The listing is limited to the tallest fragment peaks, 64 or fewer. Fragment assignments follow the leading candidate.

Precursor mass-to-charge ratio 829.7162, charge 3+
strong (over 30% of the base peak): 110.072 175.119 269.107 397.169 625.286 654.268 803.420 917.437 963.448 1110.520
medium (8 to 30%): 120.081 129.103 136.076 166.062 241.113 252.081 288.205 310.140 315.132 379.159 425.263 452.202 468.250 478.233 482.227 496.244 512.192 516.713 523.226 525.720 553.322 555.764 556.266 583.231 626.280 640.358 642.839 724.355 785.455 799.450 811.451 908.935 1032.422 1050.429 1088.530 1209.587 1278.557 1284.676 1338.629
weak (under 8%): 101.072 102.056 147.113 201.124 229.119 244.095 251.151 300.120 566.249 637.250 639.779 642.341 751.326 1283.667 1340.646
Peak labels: b6 = 654.27, b2 = 269.11, y15^2 = 917.44, y8 = 1110.52, y7 = 963.45, b3 = 397.17, y6 = 803.42, imm. H = 110.07, y1 = 175.12, int PPDSVE = 625.29, y9 = 1209.59, int PPD = 310.14, y10 = 1338.63, y5 = 640.36, imm. F = 120.08, b3-H2O = 379.16, b5 = 583.23, y3 = 425.26, imm. Y = 136.08, y2 = 288.21, b10-H2O = 1032.42, b10^2 = 525.72, b10 = 1050.43, b4 = 512.19, b10-H2O^2 = 516.71, y4 = 553.32, a2 = 241.11, y7^2 = 482.23, int QDA = 315.13, int PPDSV = 496.24, y8^2 isotope = 556.27, y8^2 = 555.76, b12 = 1278.56, int HL = 251.15, b7 = 751.33, b11-H2O^2 = 566.25, int VE-CO = 201.12, int PDS = 300.12, int VE = 229.12, imm. Q = 101.07, int QD = 244.10, imm. E = 102.06, b12^2 = 639.78
Possible sequences:
1. MHQDAAPPDSVEVFC(+57.02)YSQHLR	good
Modifications: carbamidomethylation on C15
Molecular formula: C107H159N31O34S2
Theoretical neutral mass: 2486.1107 Da
Mass error: +6.5 ppm
Matched intensity: 81%
Bonds covered: 17 of 20
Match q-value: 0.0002
Measured neutral mass: 2486.127 Da
Order not shown by the fragments: M1-H2, P8-S10

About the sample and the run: Digest: trypsin. Setup: Q Exactive HF, HCD.